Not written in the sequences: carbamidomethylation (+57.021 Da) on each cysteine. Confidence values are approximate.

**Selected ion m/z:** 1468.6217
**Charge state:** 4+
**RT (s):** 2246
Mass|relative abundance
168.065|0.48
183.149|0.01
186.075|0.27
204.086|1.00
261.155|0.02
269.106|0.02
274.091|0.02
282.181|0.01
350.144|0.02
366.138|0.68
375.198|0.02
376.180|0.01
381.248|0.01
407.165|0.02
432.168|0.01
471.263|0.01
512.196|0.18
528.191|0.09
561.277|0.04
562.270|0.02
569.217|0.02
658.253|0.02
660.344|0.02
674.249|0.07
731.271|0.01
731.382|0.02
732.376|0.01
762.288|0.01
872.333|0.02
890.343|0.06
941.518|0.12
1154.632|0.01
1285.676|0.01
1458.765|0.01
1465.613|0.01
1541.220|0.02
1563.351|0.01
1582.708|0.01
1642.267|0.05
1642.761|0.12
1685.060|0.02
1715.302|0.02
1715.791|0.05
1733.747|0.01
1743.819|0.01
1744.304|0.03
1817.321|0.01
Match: MHYDQSQPPYYNVTAMNVPIAVWNGGK, glycosylated (about 2791 Da of glycan, composition uncertain)
Match confidence: strong
Measured neutral mass: 5870.458 Da
Ion assignments: 168.065 is HexNAc-2H2O, 186.075 is HexNAc-H2O, 204.086 is HexNAc, 261.155 is y3, 269.106 is b2, 282.181 is PIA internal, 366.138 is HexHexNAc, 375.198 is y4, 381.248 is VPIA internal, 432.168 is b3, 471.263 is y9^2, 512.196 is HexHexNAcFuc, 528.191 is Hex2HexNAc, 561.277 is y5, 660.344 is y6, 731.382 is y7, 762.288 is b6, 872.333 is b7-H2O, 890.343 is b7, 941.518 is y9, 1154.632 is y11, 1285.676 is y12, 1642.267 is Y1^2, 1642.761 is Y1^2 isotope, 1715.302 is Y1+Fuc^2, 1715.791 is Y1+Fuc^2 isotope

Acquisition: For digestion, trypsin was used. Fragment ions were generated by HCD.